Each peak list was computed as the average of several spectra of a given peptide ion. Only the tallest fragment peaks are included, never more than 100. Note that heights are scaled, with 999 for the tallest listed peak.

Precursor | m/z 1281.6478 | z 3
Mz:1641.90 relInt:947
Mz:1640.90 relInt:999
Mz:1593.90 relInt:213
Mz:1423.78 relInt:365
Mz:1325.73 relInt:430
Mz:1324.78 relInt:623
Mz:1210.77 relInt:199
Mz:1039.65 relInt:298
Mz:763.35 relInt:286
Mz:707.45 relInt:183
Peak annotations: 707.45 -> y_6 | 1039.65 -> y_9 +NFA | 1324.78 -> y_12 +DGL | 1423.78 -> y_13 +V | 1593.90 -> y_15 +GL | 1640.90 -> b_15 | 1210.77 -> b_22++ | 1325.73 -> y_12 isotope | 1641.90 -> b_15 isotope
Ranked matches:
1) DDFFVGRVGGVATYRNSNFFGLVDGLNFAVQYLGK - 60%

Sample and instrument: Organism of origin: Escherichia coli. Method used for fragmentation: HCD. Expect fragment mass errors of up to 0.5 m/z.